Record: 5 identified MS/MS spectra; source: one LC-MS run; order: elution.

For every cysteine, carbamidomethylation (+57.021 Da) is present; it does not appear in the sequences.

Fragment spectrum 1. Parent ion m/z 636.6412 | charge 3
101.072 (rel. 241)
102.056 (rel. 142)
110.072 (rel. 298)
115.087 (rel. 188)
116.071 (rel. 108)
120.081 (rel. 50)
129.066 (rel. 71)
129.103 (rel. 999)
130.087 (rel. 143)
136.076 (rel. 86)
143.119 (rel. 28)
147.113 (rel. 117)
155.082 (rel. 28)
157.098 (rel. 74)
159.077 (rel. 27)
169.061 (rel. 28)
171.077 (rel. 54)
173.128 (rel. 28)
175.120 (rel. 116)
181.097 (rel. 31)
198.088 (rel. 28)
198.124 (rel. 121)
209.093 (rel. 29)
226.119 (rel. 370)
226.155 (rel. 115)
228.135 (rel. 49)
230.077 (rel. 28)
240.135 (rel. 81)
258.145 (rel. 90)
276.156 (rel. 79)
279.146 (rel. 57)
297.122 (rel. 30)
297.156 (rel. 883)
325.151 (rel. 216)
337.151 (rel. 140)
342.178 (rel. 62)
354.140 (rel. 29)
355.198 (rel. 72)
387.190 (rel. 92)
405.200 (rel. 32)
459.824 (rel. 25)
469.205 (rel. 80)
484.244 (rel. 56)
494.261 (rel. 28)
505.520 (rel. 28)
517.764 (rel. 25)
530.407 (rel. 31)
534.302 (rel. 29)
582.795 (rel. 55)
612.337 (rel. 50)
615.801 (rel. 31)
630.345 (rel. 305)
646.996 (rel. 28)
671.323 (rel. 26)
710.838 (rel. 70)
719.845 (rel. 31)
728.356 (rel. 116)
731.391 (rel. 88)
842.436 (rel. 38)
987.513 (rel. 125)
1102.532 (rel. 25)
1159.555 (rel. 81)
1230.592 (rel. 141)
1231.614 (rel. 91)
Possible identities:
* [Gln->pyro-Glu]-QGGVQPQAGDGAQTPKEEK [99%]
Calculated mass: 1906.9021 Da; Organism: Homo sapiens; Observed mass: 1906.902 Da
Peak assignments:
101.072 (rel. 241) (immonium Q)
102.056 (rel. 142) (immonium E)
110.072 (rel. 298) (?)
115.087 (rel. 188) (?)
116.071 (rel. 108) (?)
120.081 (rel. 50) (?)
129.066 (rel. 71) (?)
129.103 (rel. 999) (y1-H2O)
130.087 (rel. 143) (y1-NH3)
136.076 (rel. 86) (?)
143.119 (rel. 28) (?)
147.113 (rel. 117) (y1)
155.082 (rel. 28) (?)
157.098 (rel. 74) (?)
159.077 (rel. 27) (?)
169.061 (rel. 28) (b2)
171.077 (rel. 54) (?)
173.128 (rel. 28) (?)
175.120 (rel. 116) (?)
181.097 (rel. 31) (?)
198.088 (rel. 28) (a3)
198.124 (rel. 121) (?)
209.093 (rel. 29) (?)
226.119 (rel. 370) (?)
226.155 (rel. 115) (?)
228.135 (rel. 49) (?)
230.077 (rel. 28) (int. GDG)
240.135 (rel. 81) (?)
258.145 (rel. 90) (y2-H2O)
276.156 (rel. 79) (y2)
279.146 (rel. 57) (?)
297.122 (rel. 30) (?)
297.156 (rel. 883) (a4)
325.151 (rel. 216) (b4)
337.151 (rel. 140) (?)
342.178 (rel. 62) (int. GGVQ)
354.140 (rel. 29) (?)
355.198 (rel. 72) (int. PKE)
387.190 (rel. 92) (y3-H2O)
405.200 (rel. 32) (y3)
459.824 (rel. 25) (?)
469.205 (rel. 80) (int. PQAGD)
484.244 (rel. 56) (?)
494.261 (rel. 28) (y9 2+)
505.520 (rel. 28) (?)
517.764 (rel. 25) (?)
530.407 (rel. 31) (?)
534.302 (rel. 29) (?)
582.795 (rel. 55) (?)
612.337 (rel. 50) (y5-H2O)
615.801 (rel. 31) (y12 2+)
630.345 (rel. 305) (y5)
646.996 (rel. 28) (?)
671.323 (rel. 26) (y13-NH3 2+)
710.838 (rel. 70) (?)
719.845 (rel. 31) (y14-NH3 2+)
728.356 (rel. 116) (y14 2+)
731.391 (rel. 88) (y6)
842.436 (rel. 38) (y7-NH3)
987.513 (rel. 125) (y9)
1102.532 (rel. 25) (y10)
1159.555 (rel. 81) (y11)
1230.592 (rel. 141) (y12)
1231.614 (rel. 91) (?)

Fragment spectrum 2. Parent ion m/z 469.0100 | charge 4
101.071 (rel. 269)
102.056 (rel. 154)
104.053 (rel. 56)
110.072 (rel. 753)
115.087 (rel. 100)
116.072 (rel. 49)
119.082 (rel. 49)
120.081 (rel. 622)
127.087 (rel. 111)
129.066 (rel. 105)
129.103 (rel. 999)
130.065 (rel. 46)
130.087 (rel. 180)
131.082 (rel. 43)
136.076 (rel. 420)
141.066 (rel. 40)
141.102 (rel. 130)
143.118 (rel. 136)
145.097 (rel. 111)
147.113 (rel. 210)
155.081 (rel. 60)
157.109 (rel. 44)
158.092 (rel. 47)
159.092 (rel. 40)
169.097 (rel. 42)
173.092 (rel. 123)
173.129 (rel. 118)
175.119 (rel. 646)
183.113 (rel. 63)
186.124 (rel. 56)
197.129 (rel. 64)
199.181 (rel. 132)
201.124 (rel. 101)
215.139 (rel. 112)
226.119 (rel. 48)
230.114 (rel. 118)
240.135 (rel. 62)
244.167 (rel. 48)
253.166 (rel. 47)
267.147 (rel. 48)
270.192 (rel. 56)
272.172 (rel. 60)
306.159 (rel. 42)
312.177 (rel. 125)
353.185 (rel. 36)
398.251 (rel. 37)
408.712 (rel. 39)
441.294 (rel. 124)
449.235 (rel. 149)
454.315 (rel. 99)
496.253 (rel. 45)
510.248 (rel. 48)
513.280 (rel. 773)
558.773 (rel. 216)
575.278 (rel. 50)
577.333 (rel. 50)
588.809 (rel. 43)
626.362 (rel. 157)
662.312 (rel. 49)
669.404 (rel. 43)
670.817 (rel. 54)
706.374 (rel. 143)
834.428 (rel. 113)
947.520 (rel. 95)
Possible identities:
* RLQDLATQLQEKHHR [99%]
Calculated mass: 1872.0078 Da; Organism: Homo sapiens; Observed mass: 1872.011 Da
Peak assignments:
101.071 (rel. 269) (immonium Q)
102.056 (rel. 154) (immonium E)
104.053 (rel. 56) (?)
110.072 (rel. 753) (immonium H)
115.087 (rel. 100) (?)
116.072 (rel. 49) (?)
119.082 (rel. 49) (?)
120.081 (rel. 622) (?)
127.087 (rel. 111) (b2-NH3 2+)
129.066 (rel. 105) (?)
129.103 (rel. 999) (?)
130.065 (rel. 46) (?)
130.087 (rel. 180) (?)
131.082 (rel. 43) (?)
136.076 (rel. 420) (?)
141.066 (rel. 40) (?)
141.102 (rel. 130) (?)
143.118 (rel. 136) (?)
145.097 (rel. 111) (?)
147.113 (rel. 210) (?)
155.081 (rel. 60) (?)
157.109 (rel. 44) (y1-H2O)
158.092 (rel. 47) (y1-NH3)
159.092 (rel. 40) (?)
169.097 (rel. 42) (?)
173.092 (rel. 123) (?)
173.129 (rel. 118) (?)
175.119 (rel. 646) (y1)
183.113 (rel. 63) (?)
186.124 (rel. 56) (?)
197.129 (rel. 64) (?)
199.181 (rel. 132) (?)
201.124 (rel. 101) (?)
215.139 (rel. 112) (?)
226.119 (rel. 48) (?)
230.114 (rel. 118) (?)
240.135 (rel. 62) (?)
244.167 (rel. 48) (?)
253.166 (rel. 47) (b2-NH3)
267.147 (rel. 48) (?)
270.192 (rel. 56) (b2)
272.172 (rel. 60) (?)
306.159 (rel. 42) (?)
312.177 (rel. 125) (y2)
353.185 (rel. 36) (?)
398.251 (rel. 37) (b3)
408.712 (rel. 39) (y6-H2O 2+)
441.294 (rel. 124) (?)
449.235 (rel. 149) (y3)
454.315 (rel. 99) (?)
496.253 (rel. 45) (b4-NH3)
510.248 (rel. 48) (?)
513.280 (rel. 773) (b4)
558.773 (rel. 216) (?)
575.278 (rel. 50) (?)
577.333 (rel. 50) (y4)
588.809 (rel. 43) (y9 2+)
626.362 (rel. 157) (b5)
662.312 (rel. 49) (?)
669.404 (rel. 43) (?)
670.817 (rel. 54) (?)
706.374 (rel. 143) (y5)
834.428 (rel. 113) (y6)
947.520 (rel. 95) (y7)

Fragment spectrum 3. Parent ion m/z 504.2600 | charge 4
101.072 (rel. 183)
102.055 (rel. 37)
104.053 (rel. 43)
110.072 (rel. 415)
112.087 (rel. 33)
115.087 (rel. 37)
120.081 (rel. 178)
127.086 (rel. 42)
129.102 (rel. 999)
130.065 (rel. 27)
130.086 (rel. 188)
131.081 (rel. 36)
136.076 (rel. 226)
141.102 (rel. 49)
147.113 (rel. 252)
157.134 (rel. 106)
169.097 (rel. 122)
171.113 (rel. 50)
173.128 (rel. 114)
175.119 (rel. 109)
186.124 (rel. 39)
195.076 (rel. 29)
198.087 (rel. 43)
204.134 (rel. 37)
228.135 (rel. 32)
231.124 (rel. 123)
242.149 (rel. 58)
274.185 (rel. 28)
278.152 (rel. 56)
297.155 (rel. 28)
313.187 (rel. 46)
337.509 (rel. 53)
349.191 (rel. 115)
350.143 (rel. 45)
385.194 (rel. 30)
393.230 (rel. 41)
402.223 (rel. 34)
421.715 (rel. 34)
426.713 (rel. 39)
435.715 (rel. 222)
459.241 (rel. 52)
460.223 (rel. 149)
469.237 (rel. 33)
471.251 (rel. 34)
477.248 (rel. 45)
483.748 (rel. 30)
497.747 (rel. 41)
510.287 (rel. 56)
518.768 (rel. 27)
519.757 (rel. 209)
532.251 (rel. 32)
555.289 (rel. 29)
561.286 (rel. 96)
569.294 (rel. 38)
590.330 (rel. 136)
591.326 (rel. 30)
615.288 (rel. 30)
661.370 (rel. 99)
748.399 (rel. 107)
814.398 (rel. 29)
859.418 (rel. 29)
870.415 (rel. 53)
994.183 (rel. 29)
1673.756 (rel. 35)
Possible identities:
* TPGKHPDHPAVQ[Deamidated]SALQAMK [90%]
* TPGKHPDHPAVQSALQAMK at M+1 [10%]
Calculated mass: 2013.0102 Da; Organism: Homo sapiens; Observed mass: 2013.011 Da
Peak assignments under the best match:
101.072 (rel. 183) (immonium Q)
102.055 (rel. 37) (?)
104.053 (rel. 43) (immonium M)
110.072 (rel. 415) (immonium H)
112.087 (rel. 33) (?)
115.087 (rel. 37) (?)
120.081 (rel. 178) (?)
127.086 (rel. 42) (?)
129.102 (rel. 999) (y1-H2O)
130.065 (rel. 27) (?)
130.086 (rel. 188) (y1-NH3)
131.081 (rel. 36) (?)
136.076 (rel. 226) (?)
141.102 (rel. 49) (?)
147.113 (rel. 252) (y1)
157.134 (rel. 106) (?)
169.097 (rel. 122) (?)
171.113 (rel. 50) (a2)
173.128 (rel. 114) (?)
175.119 (rel. 109) (?)
186.124 (rel. 39) (?)
195.076 (rel. 29) (?)
198.087 (rel. 43) (?)
204.134 (rel. 37) (?)
228.135 (rel. 32) (a3)
231.124 (rel. 123) (?)
242.149 (rel. 58) (?)
274.185 (rel. 28) (?)
278.152 (rel. 56) (y2)
297.155 (rel. 28) (?)
313.187 (rel. 46) (int. ALQ)
337.509 (rel. 53) (?)
349.191 (rel. 115) (y3)
350.143 (rel. 45) (int. HPD)
385.194 (rel. 30) (?)
393.230 (rel. 41) (?)
402.223 (rel. 34) (?)
421.715 (rel. 34) (?)
426.713 (rel. 39) (b8-H2O 2+)
435.715 (rel. 222) (b8 2+)
459.241 (rel. 52) (y4-H2O)
460.223 (rel. 149) (y4-NH3)
469.237 (rel. 33) (?)
471.251 (rel. 34) (?)
477.248 (rel. 45) (y4)
483.748 (rel. 30) (?)
497.747 (rel. 41) (?)
510.287 (rel. 56) (?)
518.768 (rel. 27) (?)
519.757 (rel. 209) (b10 2+)
532.251 (rel. 32) (?)
555.289 (rel. 29) (?)
561.286 (rel. 96) (?)
569.294 (rel. 38) (b11 2+)
590.330 (rel. 136) (y5)
591.326 (rel. 30) (?)
615.288 (rel. 30) (?)
661.370 (rel. 99) (y6)
748.399 (rel. 107) (y7)
814.398 (rel. 29) (?)
859.418 (rel. 29) (?)
870.415 (rel. 53) (b8)
994.183 (rel. 29) (?)
1673.756 (rel. 35) (?)

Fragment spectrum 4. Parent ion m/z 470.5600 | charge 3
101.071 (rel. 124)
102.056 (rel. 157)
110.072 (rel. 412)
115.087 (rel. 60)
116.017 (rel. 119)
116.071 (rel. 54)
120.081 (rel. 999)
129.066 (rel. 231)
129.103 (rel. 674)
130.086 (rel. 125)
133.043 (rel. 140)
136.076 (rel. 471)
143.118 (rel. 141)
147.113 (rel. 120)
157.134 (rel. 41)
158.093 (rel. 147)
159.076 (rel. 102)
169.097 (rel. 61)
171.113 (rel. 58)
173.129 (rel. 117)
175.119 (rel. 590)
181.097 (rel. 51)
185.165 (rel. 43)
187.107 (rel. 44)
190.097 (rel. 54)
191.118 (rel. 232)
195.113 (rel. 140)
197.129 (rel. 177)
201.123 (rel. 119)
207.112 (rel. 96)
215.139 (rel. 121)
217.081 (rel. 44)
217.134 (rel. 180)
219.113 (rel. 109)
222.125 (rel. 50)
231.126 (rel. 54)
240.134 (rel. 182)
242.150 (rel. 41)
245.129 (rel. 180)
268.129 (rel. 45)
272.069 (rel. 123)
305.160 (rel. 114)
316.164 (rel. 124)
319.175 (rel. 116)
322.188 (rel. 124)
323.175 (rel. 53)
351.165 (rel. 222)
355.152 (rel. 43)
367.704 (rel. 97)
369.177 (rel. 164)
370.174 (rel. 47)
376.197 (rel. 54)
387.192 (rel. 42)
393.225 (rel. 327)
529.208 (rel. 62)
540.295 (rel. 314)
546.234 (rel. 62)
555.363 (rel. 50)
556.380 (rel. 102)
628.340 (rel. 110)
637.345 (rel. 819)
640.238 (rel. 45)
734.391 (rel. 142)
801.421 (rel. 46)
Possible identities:
* EKECQPPFAFR at M+1 [90%]
Calculated mass: 1407.6605 Da; Organism: Homo sapiens; Observed mass: 1408.658 Da (M+1 peak)
Peak assignments:
101.071 (rel. 124) (immonium Q)
102.056 (rel. 157) (a1)
110.072 (rel. 412) (?)
115.087 (rel. 60) (?)
116.017 (rel. 119) (?)
116.071 (rel. 54) (?)
120.081 (rel. 999) (immonium F)
129.066 (rel. 231) (?)
129.103 (rel. 674) (?)
130.086 (rel. 125) (?)
133.043 (rel. 140) (immonium C(cam))
136.076 (rel. 471) (?)
143.118 (rel. 141) (?)
147.113 (rel. 120) (?)
157.134 (rel. 41) (?)
158.093 (rel. 147) (y1-NH3)
159.076 (rel. 102) (?)
169.097 (rel. 61) (?)
171.113 (rel. 58) (?)
173.129 (rel. 117) (?)
175.119 (rel. 590) (y1)
181.097 (rel. 51) (?)
185.165 (rel. 43) (?)
187.107 (rel. 44) (?)
190.097 (rel. 54) (?)
191.118 (rel. 232) (int. FA-CO)
195.113 (rel. 140) (int. PP)
197.129 (rel. 177) (?)
201.123 (rel. 119) (?)
207.112 (rel. 96) (?)
215.139 (rel. 121) (?)
217.081 (rel. 44) (?)
217.134 (rel. 180) (int. PF-CO)
219.113 (rel. 109) (int. FA)
222.125 (rel. 50) (?)
231.126 (rel. 54) (?)
240.134 (rel. 182) (b2-H2O)
242.150 (rel. 41) (?)
245.129 (rel. 180) (int. PF)
268.129 (rel. 45) (?)
272.069 (rel. 123) (?)
305.160 (rel. 114) (y2-NH3)
316.164 (rel. 124) (int. PFA)
319.175 (rel. 116) (y5 2+)
322.188 (rel. 124) (y2)
323.175 (rel. 53) (?)
351.165 (rel. 222) (?)
355.152 (rel. 43) (?)
367.704 (rel. 97) (y6 2+)
369.177 (rel. 164) (b3-H2O)
370.174 (rel. 47) (?)
376.197 (rel. 54) (y3-NH3)
387.192 (rel. 42) (b3)
393.225 (rel. 327) (y3)
529.208 (rel. 62) (b4-H2O)
540.295 (rel. 314) (y4)
546.234 (rel. 62) (int. KECQ)
555.363 (rel. 50) (?)
556.380 (rel. 102) (?)
628.340 (rel. 110) (?)
637.345 (rel. 819) (y5)
640.238 (rel. 45) (?)
734.391 (rel. 142) (y6)
801.421 (rel. 46) (?)

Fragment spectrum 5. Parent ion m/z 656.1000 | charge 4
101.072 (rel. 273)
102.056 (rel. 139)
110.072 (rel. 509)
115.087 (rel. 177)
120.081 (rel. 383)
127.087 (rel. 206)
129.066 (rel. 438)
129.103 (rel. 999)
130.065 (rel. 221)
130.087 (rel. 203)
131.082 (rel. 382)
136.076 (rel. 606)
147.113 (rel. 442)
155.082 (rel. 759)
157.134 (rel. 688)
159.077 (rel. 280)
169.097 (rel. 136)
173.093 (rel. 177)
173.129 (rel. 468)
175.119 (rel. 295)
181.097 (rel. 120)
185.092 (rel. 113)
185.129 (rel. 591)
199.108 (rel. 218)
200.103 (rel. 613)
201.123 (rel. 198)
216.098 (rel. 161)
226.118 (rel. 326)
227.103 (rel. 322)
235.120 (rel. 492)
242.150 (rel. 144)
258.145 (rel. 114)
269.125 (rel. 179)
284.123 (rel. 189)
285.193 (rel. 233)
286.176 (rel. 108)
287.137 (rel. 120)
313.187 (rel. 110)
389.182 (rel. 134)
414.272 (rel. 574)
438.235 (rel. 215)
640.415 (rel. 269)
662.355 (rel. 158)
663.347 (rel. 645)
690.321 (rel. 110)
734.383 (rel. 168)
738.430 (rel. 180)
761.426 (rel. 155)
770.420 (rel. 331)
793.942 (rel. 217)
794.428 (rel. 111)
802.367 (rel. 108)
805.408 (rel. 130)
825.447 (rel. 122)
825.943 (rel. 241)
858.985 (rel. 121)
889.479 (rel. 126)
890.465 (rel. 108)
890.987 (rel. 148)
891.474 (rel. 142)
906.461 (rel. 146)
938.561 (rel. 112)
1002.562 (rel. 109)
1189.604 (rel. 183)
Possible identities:
* AGAISASGPELQGAGHSKLQVTM[Oxidation]PGIK [90%]
Calculated mass: 2620.3643 Da; Organism: Homo sapiens; Observed mass: 2620.371 Da
Peak assignments:
101.072 (rel. 273) (a2)
102.056 (rel. 139) (immonium E)
110.072 (rel. 509) (immonium H)
115.087 (rel. 177) (?)
120.081 (rel. 383) (?)
127.087 (rel. 206) (?)
129.066 (rel. 438) (b2)
129.103 (rel. 999) (y1-H2O)
130.065 (rel. 221) (?)
130.087 (rel. 203) (y1-NH3)
131.082 (rel. 382) (?)
136.076 (rel. 606) (?)
147.113 (rel. 442) (y1)
155.082 (rel. 759) (?)
157.134 (rel. 688) (?)
159.077 (rel. 280) (?)
169.097 (rel. 136) (?)
173.093 (rel. 177) (?)
173.129 (rel. 468) (?)
175.119 (rel. 295) (?)
181.097 (rel. 120) (?)
185.092 (rel. 113) (?)
185.129 (rel. 591) (?)
199.108 (rel. 218) (?)
200.103 (rel. 613) (b3)
201.123 (rel. 198) (?)
216.098 (rel. 161) (int. ASG)
226.118 (rel. 326) (?)
227.103 (rel. 322) (?)
235.120 (rel. 492) (?)
242.150 (rel. 144) (int. GAI)
258.145 (rel. 114) (?)
269.125 (rel. 179) (?)
284.123 (rel. 189) (int. GPE)
285.193 (rel. 233) (a4)
286.176 (rel. 108) (?)
287.137 (rel. 120) (?)
313.187 (rel. 110) (b4)
389.182 (rel. 134) (?)
414.272 (rel. 574) (y4)
438.235 (rel. 215) (?)
640.415 (rel. 269) (?)
662.355 (rel. 158) (y6)
663.347 (rel. 645) (?)
690.321 (rel. 110) (?)
734.383 (rel. 168) (?)
738.430 (rel. 180) (?)
761.426 (rel. 155) (y7)
770.420 (rel. 331) (y15 2+)
793.942 (rel. 217) (?)
794.428 (rel. 111) (?)
802.367 (rel. 108) (?)
805.408 (rel. 130) (?)
825.447 (rel. 122) (y16-H2O 2+)
825.943 (rel. 241) (y16-NH3 2+)
858.985 (rel. 121) (?)
889.479 (rel. 126) (y8)
890.465 (rel. 108) (?)
890.987 (rel. 148) (y17 2+)
891.474 (rel. 142) (?)
906.461 (rel. 146) (?)
938.561 (rel. 112) (y9-CH4SO)
1002.562 (rel. 109) (y9)
1189.604 (rel. 183) (?)

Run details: The material is from Homo sapiens. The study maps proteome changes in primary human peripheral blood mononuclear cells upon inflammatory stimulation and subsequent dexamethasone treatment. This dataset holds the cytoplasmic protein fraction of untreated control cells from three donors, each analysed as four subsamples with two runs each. Conditions of this sample: material: peripheral blood mononuclear cells; treatment: untreated control; extract: cytoplasmic proteins; method: LC-MS/MS, Q Exactive. Digestion protease: trypsin. Fragment ions were generated by HCD.